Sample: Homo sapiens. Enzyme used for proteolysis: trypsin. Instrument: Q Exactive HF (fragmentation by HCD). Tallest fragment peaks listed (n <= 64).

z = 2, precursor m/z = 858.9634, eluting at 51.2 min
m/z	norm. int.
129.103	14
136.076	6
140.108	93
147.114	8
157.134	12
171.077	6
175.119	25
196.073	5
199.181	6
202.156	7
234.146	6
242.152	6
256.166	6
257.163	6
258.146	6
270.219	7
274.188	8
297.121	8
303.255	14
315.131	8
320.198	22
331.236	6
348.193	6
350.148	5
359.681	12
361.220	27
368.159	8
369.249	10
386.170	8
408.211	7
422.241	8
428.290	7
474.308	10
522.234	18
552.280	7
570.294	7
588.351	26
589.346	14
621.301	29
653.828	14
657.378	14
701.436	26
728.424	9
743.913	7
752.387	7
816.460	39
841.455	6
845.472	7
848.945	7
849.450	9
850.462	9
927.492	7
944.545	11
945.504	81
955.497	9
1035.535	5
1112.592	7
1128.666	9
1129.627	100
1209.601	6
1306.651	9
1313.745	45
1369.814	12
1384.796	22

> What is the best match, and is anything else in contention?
{"GSSTAK(+56.03)K(+56.03)EDINLSVR": "fairly confident"}

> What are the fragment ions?
175.119: y1
256.166: internal AK(+56.03)
257.163: y2-NH3
274.188: y2
315.131: b4-H2O
361.220: y3
369.249: internal K(+56.03)K(+56.03)
386.170: b5-H2O
474.308: y4
570.294: b6-H2O
588.351: y5
657.378: y10++
701.436: y6
816.460: y7
850.462: prec-NH3++
927.492: y8-H2O
945.504: y8
1112.592: y9-NH3
1129.627: y9
1313.745: y10
1384.796: y11

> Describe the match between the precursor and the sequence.
We calculate m/z 858.9600, so the error is +4.0 ppm.

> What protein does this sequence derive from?
Pachytene checkpoint protein 2 homolog (TRIP13, Q15645), residues 29 to 43.

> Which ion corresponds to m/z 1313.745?
m/z: 1313.745 | Ion: y10 | Description: the last 10 residues (KKEDINLSVR), charge 1+

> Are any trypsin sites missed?
No.